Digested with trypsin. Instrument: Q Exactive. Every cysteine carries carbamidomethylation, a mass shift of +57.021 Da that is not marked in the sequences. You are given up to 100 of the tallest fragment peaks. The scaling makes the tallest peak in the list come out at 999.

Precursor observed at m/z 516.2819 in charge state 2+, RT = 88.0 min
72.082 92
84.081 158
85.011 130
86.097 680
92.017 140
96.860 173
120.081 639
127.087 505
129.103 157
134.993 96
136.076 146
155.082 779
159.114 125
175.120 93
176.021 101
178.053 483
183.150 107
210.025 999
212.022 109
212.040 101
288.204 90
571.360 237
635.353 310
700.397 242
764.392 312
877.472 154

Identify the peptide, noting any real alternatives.
GPLESLM[+15.9949]IR (near certain)

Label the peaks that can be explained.
Imm-L/I	86.10
a2	127.09
b2	155.08
y1	175.12
y2	288.20
y5	635.35
y6-CH4SO	700.40
y6	764.39
y7	877.47

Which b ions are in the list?
b2.

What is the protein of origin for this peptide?
Protein CHUP1, chloroplastic (CHUP1, Q9LI74), residues 485 to 493 (not unique: other genes encoding it, 3).

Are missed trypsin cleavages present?
No site was missed.

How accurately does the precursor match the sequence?
theoretical_mz=516.2813; error=+1.1 ppm.